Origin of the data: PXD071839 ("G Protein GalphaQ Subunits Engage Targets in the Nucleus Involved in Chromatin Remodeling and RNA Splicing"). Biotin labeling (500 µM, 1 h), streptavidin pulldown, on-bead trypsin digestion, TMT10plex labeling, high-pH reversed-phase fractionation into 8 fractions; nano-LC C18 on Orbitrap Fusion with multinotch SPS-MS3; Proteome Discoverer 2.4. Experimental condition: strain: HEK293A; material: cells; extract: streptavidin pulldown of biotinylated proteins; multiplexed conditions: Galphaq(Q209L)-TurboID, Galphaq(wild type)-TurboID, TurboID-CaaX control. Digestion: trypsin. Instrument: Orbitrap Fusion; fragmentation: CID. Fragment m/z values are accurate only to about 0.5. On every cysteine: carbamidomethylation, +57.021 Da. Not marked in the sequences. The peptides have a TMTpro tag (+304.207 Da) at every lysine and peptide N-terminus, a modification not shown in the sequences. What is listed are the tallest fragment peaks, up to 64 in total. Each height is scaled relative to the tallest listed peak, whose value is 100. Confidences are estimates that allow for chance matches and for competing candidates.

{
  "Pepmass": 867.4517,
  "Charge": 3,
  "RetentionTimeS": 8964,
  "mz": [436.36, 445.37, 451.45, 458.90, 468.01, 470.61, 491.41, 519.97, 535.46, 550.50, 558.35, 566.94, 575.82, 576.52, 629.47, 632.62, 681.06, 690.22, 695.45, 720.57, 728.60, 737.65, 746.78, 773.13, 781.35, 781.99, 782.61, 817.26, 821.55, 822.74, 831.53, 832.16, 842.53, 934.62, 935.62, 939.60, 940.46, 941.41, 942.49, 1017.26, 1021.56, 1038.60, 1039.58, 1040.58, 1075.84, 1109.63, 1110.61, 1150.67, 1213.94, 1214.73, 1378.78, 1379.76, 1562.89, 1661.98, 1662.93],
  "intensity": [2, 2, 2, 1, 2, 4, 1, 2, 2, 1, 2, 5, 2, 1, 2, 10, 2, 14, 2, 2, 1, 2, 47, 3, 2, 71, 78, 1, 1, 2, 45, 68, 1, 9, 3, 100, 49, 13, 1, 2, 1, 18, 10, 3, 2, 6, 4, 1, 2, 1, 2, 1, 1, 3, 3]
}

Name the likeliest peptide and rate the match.
WTQTLSELDLAVPFCVNFR
Est. probability: 99%

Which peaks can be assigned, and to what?
- 436.36: y3
- 519.97: y8++
- 632.62: b8++
- 681.06: b9-H2O++
- 690.22: b9++
- 695.45: y5
- 746.78: b10++
- 773.13: b11-H2O++
- 781.99: b11++
- 821.55: b4
- 822.74: b12-H2O++
- 831.53: b12++
- 934.62: b5
- 935.62: b5 isotope
- 939.60: y7
- 940.46: y7 isotope
- 1038.60: y8
- 1039.58: y8 isotope
- 1109.63: y9
- 1110.61: y9 isotope
- 1150.67: b7
- 1378.78: b9
- 1379.76: b9 isotope
- 1562.89: b11
- 1661.98: b12
- 1662.93: b12 isotope

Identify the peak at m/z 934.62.
That peak, m/z 934.62, is b5: the first 5 residues (WTQTL), charge 1+.